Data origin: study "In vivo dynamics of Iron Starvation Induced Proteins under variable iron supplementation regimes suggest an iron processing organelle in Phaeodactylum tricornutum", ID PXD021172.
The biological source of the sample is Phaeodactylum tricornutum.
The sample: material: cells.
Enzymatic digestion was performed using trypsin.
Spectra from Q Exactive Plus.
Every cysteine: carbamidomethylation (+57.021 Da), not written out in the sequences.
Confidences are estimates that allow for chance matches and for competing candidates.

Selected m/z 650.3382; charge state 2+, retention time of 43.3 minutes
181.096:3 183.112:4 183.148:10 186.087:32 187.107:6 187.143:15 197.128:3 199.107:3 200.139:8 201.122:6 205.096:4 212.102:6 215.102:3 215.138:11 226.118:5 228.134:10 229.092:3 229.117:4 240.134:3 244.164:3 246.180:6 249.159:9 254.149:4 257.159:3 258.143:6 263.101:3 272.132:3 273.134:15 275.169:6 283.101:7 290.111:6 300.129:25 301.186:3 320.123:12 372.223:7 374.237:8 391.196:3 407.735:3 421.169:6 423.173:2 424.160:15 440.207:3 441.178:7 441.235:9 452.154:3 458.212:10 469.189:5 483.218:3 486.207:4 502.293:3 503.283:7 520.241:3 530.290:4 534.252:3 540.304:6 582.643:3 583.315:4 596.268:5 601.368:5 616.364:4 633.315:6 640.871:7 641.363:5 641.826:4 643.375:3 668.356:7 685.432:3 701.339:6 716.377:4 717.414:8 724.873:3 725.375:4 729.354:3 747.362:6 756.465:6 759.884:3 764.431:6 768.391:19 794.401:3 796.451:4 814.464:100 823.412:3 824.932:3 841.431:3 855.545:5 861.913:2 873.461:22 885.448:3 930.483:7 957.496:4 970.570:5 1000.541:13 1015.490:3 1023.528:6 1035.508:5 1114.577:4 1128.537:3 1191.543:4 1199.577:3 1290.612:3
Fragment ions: b2 = 186.087, y2-H2O = 257.159, y2-NH3 = 258.143, a3 = 272.132, y2 = 275.169, b3-NH3 = 283.101, b3 = 300.129, y3 = 374.237, y7++ = 407.735, int PTLE = 441.235, a4 = 458.212, b4 = 486.207, y4 = 503.283, int PTLEV = 540.304, y5 = 616.364, p-NH3++ = 641.826, int PTLEVQ = 668.356, y6 = 717.414, y7-H2O = 796.451, y7 = 814.464, y8 = 1000.541, y9 = 1114.577
Peptide: ANNWPTLEVQK (confidence 0.99)
Chemical formula: C58H90N16O18 | Mass error: -0.0 ppm | Matched intensity: 39% | Bonds covered: 8 of 10 | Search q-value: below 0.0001 | Protein match: Coatomer subunit alpha (PHATRDRAFT_21929, B7G4Z7) | Residues: 843-853 | Stretches of unproven order: A1-N2, Q10-K11